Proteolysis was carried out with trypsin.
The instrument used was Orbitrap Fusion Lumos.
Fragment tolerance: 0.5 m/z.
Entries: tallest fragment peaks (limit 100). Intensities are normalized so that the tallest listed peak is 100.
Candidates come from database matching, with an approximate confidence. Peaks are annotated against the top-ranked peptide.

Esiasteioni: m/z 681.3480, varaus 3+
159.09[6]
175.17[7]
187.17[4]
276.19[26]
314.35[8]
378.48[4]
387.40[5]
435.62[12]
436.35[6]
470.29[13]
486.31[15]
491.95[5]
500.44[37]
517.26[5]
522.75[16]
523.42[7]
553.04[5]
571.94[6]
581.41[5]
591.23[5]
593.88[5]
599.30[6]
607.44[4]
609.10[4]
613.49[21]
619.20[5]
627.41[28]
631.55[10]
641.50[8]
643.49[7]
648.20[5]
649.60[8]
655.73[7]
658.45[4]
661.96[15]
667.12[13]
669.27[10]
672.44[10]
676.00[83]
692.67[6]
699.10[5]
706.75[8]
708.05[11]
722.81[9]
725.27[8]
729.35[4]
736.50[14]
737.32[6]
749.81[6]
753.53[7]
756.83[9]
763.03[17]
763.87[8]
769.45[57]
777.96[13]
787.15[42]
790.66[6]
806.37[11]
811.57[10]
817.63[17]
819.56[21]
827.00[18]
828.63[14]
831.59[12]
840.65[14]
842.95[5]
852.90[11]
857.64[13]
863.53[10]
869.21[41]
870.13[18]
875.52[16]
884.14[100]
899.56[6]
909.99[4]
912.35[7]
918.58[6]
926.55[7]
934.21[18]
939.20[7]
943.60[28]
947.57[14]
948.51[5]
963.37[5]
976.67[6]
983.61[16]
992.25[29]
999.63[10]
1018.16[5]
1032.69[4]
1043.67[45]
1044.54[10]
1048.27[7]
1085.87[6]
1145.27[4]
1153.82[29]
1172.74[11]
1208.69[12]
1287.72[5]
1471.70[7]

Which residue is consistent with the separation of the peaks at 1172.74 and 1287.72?
The match is aspartate (D): gap 114.98, residue mass 115.03.

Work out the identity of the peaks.
W immonium at 159.09, y1 at 175.17, y2 at 276.19, b6^2 at 378.48, b4 at 470.29, b8^2 at 500.44, y8^2 at 522.75, b5-H2O at 581.41, b5 at 599.30, b10^2 or y5-H2O at 613.49, y5 at 631.55, y11^2 at 722.81, b12^2 at 763.03, y12-H2O^2 at 777.96, y12^2 at 787.15, y6 at 817.63, b13^2 at 819.56, b14^2 at 884.14, y15^2 at 943.60, b8 at 999.63, y8 at 1043.67, y8 M+1 at 1044.54, y9 at 1172.74, y10 at 1287.72

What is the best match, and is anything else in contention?
RIAEERDEPEWLLETR
Reliability: very strong

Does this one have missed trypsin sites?
n = 2; after R1 and R6.